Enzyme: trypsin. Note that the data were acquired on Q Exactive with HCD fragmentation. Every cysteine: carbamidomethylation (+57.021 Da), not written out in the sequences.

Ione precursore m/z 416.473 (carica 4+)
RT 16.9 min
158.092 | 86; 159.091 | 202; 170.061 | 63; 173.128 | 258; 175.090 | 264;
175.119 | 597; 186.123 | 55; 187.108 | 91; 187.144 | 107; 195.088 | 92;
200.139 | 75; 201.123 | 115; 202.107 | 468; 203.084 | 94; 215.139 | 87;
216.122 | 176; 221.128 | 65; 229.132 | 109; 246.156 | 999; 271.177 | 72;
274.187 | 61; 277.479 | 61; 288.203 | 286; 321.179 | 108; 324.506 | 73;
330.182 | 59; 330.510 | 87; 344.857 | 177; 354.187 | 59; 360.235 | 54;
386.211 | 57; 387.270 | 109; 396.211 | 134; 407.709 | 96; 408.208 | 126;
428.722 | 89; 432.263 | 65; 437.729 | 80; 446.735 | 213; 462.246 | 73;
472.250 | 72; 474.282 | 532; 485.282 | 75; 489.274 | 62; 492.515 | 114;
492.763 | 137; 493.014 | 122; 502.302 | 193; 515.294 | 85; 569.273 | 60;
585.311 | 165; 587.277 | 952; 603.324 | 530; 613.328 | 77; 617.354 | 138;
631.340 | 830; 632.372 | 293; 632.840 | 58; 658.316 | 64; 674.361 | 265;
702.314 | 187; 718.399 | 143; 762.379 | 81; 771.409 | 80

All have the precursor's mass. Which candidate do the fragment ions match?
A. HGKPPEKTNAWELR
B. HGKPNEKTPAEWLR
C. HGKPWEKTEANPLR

B, HGKPNEKTPAEWLR. Looking at matched b and y ions, we get 7 for A, 12 for B and 3 for C.

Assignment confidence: confident, 99%
Annotation: y1-NH3 = 158.092, immonium W = 159.091, y1 = 175.119, b2 = 195.088, b4-NH3++ = 202.107, y3-NH3++ = 229.132, y2-NH3 = 271.177, y2 = 288.203, b9+++ = 330.510, b10+++ = 354.187, y6++ = 386.211, b7++ = 396.211, b8-H2O++ = 437.729, b8++ = 446.735, y3 = 474.282, y4-H2O = 585.311, y4 = 603.324, y5 = 674.361, y6 = 771.409